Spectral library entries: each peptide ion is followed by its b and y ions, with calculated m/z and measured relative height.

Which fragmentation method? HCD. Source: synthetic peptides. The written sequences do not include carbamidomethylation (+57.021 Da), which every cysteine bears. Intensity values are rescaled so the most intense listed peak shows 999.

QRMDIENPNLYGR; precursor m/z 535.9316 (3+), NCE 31
m/z 175.119, rel_int 120, ann y1
m/z 232.140, rel_int 210, ann y2
m/z 266.121, rel_int 80, ann b4^2
m/z 285.167, rel_int 40, ann b2
m/z 322.663, rel_int 20, ann b5^2
m/z 360.195, rel_int 859, ann y6^2
m/z 387.184, rel_int 40, ann b6^2
m/z 395.204, rel_int 539, ann y3
m/z 416.207, rel_int 20, ann b3
m/z 417.217, rel_int 60, ann y7^2
m/z 444.206, rel_int 30, ann b7^2
m/z 492.732, rel_int 60, ann b8^2
m/z 508.288, rel_int 579, ann y4
m/z 531.234, rel_int 749, ann b4
m/z 606.296, rel_int 40, ann b10^2
m/z 622.331, rel_int 539, ann y5
m/z 644.318, rel_int 519, ann b5
m/z 719.383, rel_int 999, ann y6
m/z 773.361, rel_int 649, ann b6
m/z 833.426, rel_int 190, ann y7
m/z 887.404, rel_int 699, ann b7
m/z 962.469, rel_int 30, ann y8
m/z 1098.500, rel_int 20, ann b9

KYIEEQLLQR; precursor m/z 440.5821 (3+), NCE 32
m/z 175.119, rel_int 280, ann y1
m/z 208.634, rel_int 50, ann y3^2
m/z 265.176, rel_int 10, ann y4^2
m/z 292.166, rel_int 50, ann b2
m/z 303.178, rel_int 509, ann y2
m/z 405.250, rel_int 200, ann b3
m/z 416.262, rel_int 999, ann y3
m/z 529.346, rel_int 549, ann y4
m/z 534.292, rel_int 160, ann b4
m/z 657.404, rel_int 70, ann y5
m/z 663.335, rel_int 150, ann b5
m/z 786.447, rel_int 20, ann y6
m/z 791.393, rel_int 110, ann b6
m/z 904.477, rel_int 20, ann b7
m/z 915.489, rel_int 10, ann y7

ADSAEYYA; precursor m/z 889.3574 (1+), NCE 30
m/z 187.071, rel_int 281, ann b2
m/z 253.118, rel_int 591, ann y2
m/z 274.103, rel_int 689, ann b3
m/z 345.140, rel_int 464, ann b4
m/z 474.183, rel_int 999, ann b5
m/z 637.246, rel_int 506, ann b6

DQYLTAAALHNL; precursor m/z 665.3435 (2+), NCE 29
m/z 132.102, rel_int 10, ann y1
m/z 244.093, rel_int 999, ann b2
m/z 246.145, rel_int 30, ann y2
m/z 383.204, rel_int 340, ann y3
m/z 407.156, rel_int 509, ann b3
m/z 496.288, rel_int 100, ann y4
m/z 520.240, rel_int 50, ann b4
m/z 567.325, rel_int 130, ann y5
m/z 621.288, rel_int 40, ann b5
m/z 638.362, rel_int 180, ann y6
m/z 709.399, rel_int 210, ann y7
m/z 763.362, rel_int 20, ann b7
m/z 810.447, rel_int 480, ann y8
m/z 923.531, rel_int 250, ann y9
m/z 1086.594, rel_int 200, ann y10

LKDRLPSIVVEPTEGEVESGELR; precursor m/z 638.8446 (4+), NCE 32
m/z 175.119, rel_int 120, ann y1
m/z 288.203, rel_int 190, ann y2
m/z 357.213, rel_int 20, ann b3
m/z 395.209, rel_int 30, ann y7^2
m/z 417.246, rel_int 40, ann y3
m/z 462.287, rel_int 70, ann b8^2
m/z 474.267, rel_int 310, ann y4
m/z 483.621, rel_int 20, ann b13^3
m/z 511.821, rel_int 240, ann b9^2
m/z 513.314, rel_int 20, ann b4
m/z 561.299, rel_int 659, ann y5
m/z 625.877, rel_int 519, ann b11^2
m/z 651.812, rel_int 40, ann y12^2
m/z 674.403, rel_int 50, ann b12^2
m/z 690.342, rel_int 999, ann y6
m/z 724.927, rel_int 120, ann b13^2
m/z 789.410, rel_int 440, ann y7
m/z 810.483, rel_int 20, ann b7
m/z 817.959, rel_int 180, ann b15^2
m/z 882.481, rel_int 290, ann b16^2
m/z 918.453, rel_int 90, ann y8
m/z 923.567, rel_int 70, ann b8
m/z 932.015, rel_int 20, ann b17^2
m/z 975.474, rel_int 190, ann y9
m/z 1022.636, rel_int 100, ann b9
m/z 1104.517, rel_int 60, ann y10
m/z 1121.704, rel_int 150, ann b10
m/z 1250.747, rel_int 340, ann b11

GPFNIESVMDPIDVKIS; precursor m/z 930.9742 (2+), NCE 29
m/z 155.081, rel_int 237, ann b2
m/z 219.134, rel_int 93, ann y2
m/z 302.150, rel_int 216, ann b3
m/z 347.229, rel_int 773, ann y3
m/z 416.193, rel_int 484, ann b4
m/z 446.297, rel_int 288, ann y4
m/z 529.277, rel_int 474, ann b5
m/z 561.324, rel_int 268, ann y5
m/z 658.320, rel_int 247, ann b6
m/z 745.352, rel_int 103, ann b7
m/z 771.461, rel_int 999, ann y7
m/z 844.420, rel_int 258, ann b8
m/z 878.453, rel_int 288, ann b16^2
m/z 886.488, rel_int 268, ann y8
m/z 902.464, rel_int 124, ann y16^2
m/z 975.460, rel_int 144, ann b9
m/z 1017.529, rel_int 463, ann y9
m/z 1090.487, rel_int 546, ann b10
m/z 1116.597, rel_int 155, ann y10
m/z 1203.629, rel_int 618, ann y11
m/z 1300.624, rel_int 124, ann b12
m/z 1332.672, rel_int 783, ann y12
m/z 1415.651, rel_int 196, ann b13
m/z 1445.756, rel_int 165, ann y13
m/z 1514.720, rel_int 113, ann b14
m/z 1559.799, rel_int 103, ann y14
m/z 1706.867, rel_int 51, ann y15

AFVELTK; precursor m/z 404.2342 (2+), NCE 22
m/z 147.113, rel_int 20, ann y1
m/z 219.113, rel_int 300, ann b2
m/z 248.160, rel_int 60, ann y2
m/z 295.181, rel_int 30, ann y5^2
m/z 318.181, rel_int 20, ann b3
m/z 361.245, rel_int 70, ann y3
m/z 368.716, rel_int 90, ann y6^2
m/z 490.287, rel_int 200, ann y4
m/z 589.356, rel_int 999, ann y5
m/z 736.424, rel_int 120, ann y6

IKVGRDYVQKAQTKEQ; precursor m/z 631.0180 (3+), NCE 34
m/z 147.076, rel_int 849, ann y1
m/z 242.186, rel_int 290, ann b2
m/z 276.119, rel_int 160, ann y2
m/z 335.206, rel_int 40, ann b6^2
m/z 341.255, rel_int 140, ann b3
m/z 404.214, rel_int 340, ann y3
m/z 416.737, rel_int 250, ann b7^2
m/z 466.272, rel_int 110, ann b8^2
m/z 480.759, rel_int 60, ann y8^2
m/z 505.262, rel_int 460, ann y4
m/z 530.293, rel_int 180, ann y9^2
m/z 554.377, rel_int 50, ann b5
m/z 594.348, rel_int 130, ann b10^2
m/z 611.825, rel_int 70, ann y10^2
m/z 629.867, rel_int 340, ann b11^2
m/z 633.320, rel_int 310, ann y5
m/z 669.404, rel_int 210, ann b6
m/z 693.896, rel_int 150, ann b12^2
m/z 704.357, rel_int 649, ann y6
m/z 744.420, rel_int 140, ann b13^2
m/z 747.389, rel_int 40, ann y12^2
m/z 775.900, rel_int 190, ann y13^2
m/z 808.468, rel_int 190, ann b14^2
m/z 825.434, rel_int 999, ann y14^2
m/z 832.468, rel_int 519, ann b7
m/z 872.989, rel_int 170, ann b15^2
m/z 889.481, rel_int 270, ann y15^2
m/z 931.536, rel_int 370, ann b8
m/z 960.511, rel_int 120, ann y8
m/z 1059.579, rel_int 380, ann y9
m/z 1187.690, rel_int 80, ann b10
m/z 1258.727, rel_int 40, ann b11

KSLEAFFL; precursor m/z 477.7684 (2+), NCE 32
m/z 132.102, rel_int 709, ann y1
m/z 279.170, rel_int 490, ann y2
m/z 329.218, rel_int 30, ann b3
m/z 458.261, rel_int 120, ann b4
m/z 529.298, rel_int 350, ann b5
m/z 676.366, rel_int 999, ann b6
m/z 823.435, rel_int 320, ann b7

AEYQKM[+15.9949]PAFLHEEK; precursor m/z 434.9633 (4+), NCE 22
m/z 147.113, rel_int 60, ann y1
m/z 201.087, rel_int 220, ann b2
m/z 276.155, rel_int 30, ann y2
m/z 310.656, rel_int 10, ann b5^2
m/z 324.171, rel_int 20, ann y8^3
m/z 328.174, rel_int 20, ann y5^2
m/z 373.183, rel_int 20, ann y9^3
m/z 384.173, rel_int 30, ann b6^2
m/z 401.708, rel_int 50, ann y6^2
m/z 405.198, rel_int 20, ann y3
m/z 415.881, rel_int 70, ann y10^3
m/z 437.227, rel_int 20, ann y7^2
m/z 458.568, rel_int 30, ann y11^3
m/z 485.753, rel_int 330, ann y8^2
m/z 512.922, rel_int 999, ann y12^3
m/z 542.257, rel_int 60, ann y4
m/z 555.936, rel_int 140, ann y13^3
m/z 559.271, rel_int 40, ann y9^2
m/z 620.304, rel_int 30, ann b5
m/z 623.318, rel_int 100, ann y10^2
m/z 655.341, rel_int 40, ann y5
m/z 687.348, rel_int 20, ann y11^2
m/z 802.409, rel_int 80, ann y6
m/z 873.446, rel_int 20, ann y7

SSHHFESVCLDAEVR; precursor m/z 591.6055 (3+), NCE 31
m/z 175.119, rel_int 200, ann y1
m/z 274.187, rel_int 320, ann y2
m/z 295.151, rel_int 40, ann y5^2
m/z 298.632, rel_int 30, ann b5^2
m/z 312.130, rel_int 70, ann b3
m/z 363.154, rel_int 140, ann b6^2
m/z 403.230, rel_int 80, ann y3
m/z 406.670, rel_int 270, ann b7^2
m/z 431.708, rel_int 80, ann y7^2
m/z 449.189, rel_int 200, ann b4
m/z 456.204, rel_int 170, ann b8^2
m/z 474.267, rel_int 509, ann y4
m/z 536.219, rel_int 130, ann b9^2
m/z 589.294, rel_int 999, ann y5
m/z 596.258, rel_int 130, ann b5
m/z 650.275, rel_int 40, ann b11^2
m/z 702.378, rel_int 669, ann y6
m/z 725.300, rel_int 190, ann b6
m/z 812.332, rel_int 230, ann b7
m/z 862.409, rel_int 759, ann y7
m/z 911.401, rel_int 210, ann b8
m/z 1071.431, rel_int 50, ann b9